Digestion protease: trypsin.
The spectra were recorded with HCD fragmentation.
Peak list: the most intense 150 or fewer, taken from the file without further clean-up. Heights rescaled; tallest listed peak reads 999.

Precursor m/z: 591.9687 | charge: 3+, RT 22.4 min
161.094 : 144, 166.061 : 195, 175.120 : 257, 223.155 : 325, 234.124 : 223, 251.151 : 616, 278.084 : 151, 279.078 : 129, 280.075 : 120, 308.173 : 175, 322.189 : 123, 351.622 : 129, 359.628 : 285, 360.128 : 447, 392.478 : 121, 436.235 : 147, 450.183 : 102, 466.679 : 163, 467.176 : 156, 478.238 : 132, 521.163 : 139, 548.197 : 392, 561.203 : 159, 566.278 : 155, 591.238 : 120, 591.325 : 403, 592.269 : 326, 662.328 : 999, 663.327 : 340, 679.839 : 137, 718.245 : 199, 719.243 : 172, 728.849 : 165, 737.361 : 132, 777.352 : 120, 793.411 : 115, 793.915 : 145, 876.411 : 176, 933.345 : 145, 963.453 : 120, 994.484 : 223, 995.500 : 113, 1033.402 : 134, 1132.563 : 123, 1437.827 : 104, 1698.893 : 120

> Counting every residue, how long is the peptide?
Residue count: 15.

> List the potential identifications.
STINNLHNTEAQYIR (secure, 99%)

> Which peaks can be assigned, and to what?
175.120: y1, 994.484: y8, 566.278: y9++, 679.839: y11++, 793.411: y13++, 995.500: b9, 662.328: b12++, 161.094: a2, 793.915: y13++ isotope

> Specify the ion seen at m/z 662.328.
The peak at m/z 662.328 is assigned to b12++, which represents the first 12 residues (STINNLHNTEAQ), charge 2+.